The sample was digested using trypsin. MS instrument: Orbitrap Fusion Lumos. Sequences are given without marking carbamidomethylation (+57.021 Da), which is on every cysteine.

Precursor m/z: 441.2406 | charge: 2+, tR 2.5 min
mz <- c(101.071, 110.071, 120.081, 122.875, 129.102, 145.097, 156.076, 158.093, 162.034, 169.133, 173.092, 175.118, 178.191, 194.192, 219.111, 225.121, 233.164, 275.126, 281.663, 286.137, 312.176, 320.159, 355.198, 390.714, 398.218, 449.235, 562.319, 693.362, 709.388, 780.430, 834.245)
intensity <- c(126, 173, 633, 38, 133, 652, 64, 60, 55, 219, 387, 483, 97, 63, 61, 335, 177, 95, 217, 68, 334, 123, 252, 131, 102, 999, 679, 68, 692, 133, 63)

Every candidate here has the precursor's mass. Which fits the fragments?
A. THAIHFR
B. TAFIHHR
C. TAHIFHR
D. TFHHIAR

The peptide is TAFIHHR (B). Counting the matched b and y ions gives 3 for A, 11 for B, 7 for C and 3 for D.

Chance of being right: 0.99
Marked peaks:
mz,ion
110.07,Imm-H
120.08,Imm-F
145.10,a2+
158.09,y1-NH3+
173.09,b2+
175.12,y1+
219.11,AF internal
275.13,HH internal
281.66,y4++
312.18,y2+
320.16,b3+
355.20,y5++
390.71,y6++
398.22,FIH internal
449.24,y3+
562.32,y4+
709.39,y5+
780.43,y6+